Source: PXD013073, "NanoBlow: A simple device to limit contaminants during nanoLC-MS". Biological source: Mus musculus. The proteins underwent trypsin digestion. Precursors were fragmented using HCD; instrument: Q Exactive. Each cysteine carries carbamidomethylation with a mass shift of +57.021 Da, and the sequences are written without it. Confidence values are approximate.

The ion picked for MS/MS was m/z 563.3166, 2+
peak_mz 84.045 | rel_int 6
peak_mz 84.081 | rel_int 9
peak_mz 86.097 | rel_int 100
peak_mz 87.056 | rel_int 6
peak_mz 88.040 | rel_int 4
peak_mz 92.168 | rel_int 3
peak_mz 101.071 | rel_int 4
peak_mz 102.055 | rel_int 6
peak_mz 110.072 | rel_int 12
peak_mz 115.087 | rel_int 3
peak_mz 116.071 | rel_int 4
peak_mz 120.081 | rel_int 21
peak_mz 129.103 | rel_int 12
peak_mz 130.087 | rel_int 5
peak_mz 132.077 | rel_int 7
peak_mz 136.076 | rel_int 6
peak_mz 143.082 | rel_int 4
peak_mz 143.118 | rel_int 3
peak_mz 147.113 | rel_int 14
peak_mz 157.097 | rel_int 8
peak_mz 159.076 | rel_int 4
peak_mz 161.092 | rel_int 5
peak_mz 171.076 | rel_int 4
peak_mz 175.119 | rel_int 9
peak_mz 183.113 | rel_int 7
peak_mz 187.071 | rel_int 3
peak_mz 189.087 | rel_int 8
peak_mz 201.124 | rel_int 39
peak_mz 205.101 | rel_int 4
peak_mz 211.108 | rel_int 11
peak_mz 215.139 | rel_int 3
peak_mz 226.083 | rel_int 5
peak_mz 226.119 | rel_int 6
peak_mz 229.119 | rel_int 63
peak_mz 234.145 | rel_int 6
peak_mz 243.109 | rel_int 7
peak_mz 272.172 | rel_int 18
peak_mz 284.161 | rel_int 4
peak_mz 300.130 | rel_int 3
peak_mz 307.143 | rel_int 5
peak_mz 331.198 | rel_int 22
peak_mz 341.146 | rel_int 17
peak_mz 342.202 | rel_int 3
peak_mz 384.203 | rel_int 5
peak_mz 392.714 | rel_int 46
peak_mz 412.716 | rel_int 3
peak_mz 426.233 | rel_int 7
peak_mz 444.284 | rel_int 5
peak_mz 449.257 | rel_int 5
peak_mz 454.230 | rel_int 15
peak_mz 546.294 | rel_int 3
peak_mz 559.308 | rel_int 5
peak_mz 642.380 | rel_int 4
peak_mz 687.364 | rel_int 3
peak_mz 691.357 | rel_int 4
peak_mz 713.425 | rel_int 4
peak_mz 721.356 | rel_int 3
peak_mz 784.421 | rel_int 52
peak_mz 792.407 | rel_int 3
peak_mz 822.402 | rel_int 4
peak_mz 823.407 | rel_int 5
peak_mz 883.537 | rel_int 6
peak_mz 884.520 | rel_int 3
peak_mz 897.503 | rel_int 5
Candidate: EVIPQDIPSK [confident]
Modified residues: none
Molecular formula: C50H84N12O17
Intensity explained: 69%
Cleavages seen: 8 of 9
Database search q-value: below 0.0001
From protein: Protein piccolo (Pclo, Q9QYX7)
Residues: 225-234
Observed mass: 1124.619 Da
Residues whose order the peaks leave open: E1-V2
Interpreted peaks: imm E-H2O 84.045; imm K-NH3 84.081; imm L/I 86.097; imm D 88.040; imm Q 101.071; a1 102.055; y1-H2O 129.103; y1-NH3 130.087; y1 147.113; a2 201.124; b2-H2O 211.108; internal PQ 226.119; b2 229.119; y2 234.145; y3 331.198; internal PQD 341.146; b3 342.202; y7-NH3^2+ 384.203; y7^2+ 392.714; y4 444.284; y8^2+ 449.257; internal IPQD 454.230; y5 559.308; y6 687.364; y7 784.421; y8 897.503